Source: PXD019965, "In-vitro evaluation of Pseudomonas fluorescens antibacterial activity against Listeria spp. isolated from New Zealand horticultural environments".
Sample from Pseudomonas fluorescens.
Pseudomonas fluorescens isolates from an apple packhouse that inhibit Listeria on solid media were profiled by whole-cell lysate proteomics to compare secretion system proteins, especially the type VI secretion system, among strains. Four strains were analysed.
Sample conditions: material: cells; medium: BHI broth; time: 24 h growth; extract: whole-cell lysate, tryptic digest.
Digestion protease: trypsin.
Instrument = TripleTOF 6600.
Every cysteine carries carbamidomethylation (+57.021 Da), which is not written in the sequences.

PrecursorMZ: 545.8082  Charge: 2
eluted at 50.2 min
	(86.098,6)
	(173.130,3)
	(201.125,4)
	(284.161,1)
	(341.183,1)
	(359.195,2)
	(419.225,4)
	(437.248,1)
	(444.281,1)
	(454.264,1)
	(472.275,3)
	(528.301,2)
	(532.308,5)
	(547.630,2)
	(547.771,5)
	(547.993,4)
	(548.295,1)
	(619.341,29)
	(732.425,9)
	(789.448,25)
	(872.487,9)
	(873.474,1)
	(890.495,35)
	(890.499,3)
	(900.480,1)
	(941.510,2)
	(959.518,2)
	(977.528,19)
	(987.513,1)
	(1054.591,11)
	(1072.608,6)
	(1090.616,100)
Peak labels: y4 419.225, y5 532.308, y6 619.341, y7 732.425, y8 789.448, y9 890.495, y10 977.528, b2 201.125, b4 359.195, b5 472.275, b9 873.474, y9-18 872.487, y10-18 959.518, b3-18 284.161, b4-18 341.183, b5-18 454.264, a2 173.130, a5 444.281, p 1090.616, immonium L/I 86.098
Suggested sequence: LSTGLSINSAK
Match probability: 0.99
Modifications: none; Chemical formula: C46H83N13O17; Bond coverage: 8 of 10; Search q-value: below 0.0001; Species: Pseudomonas fluorescens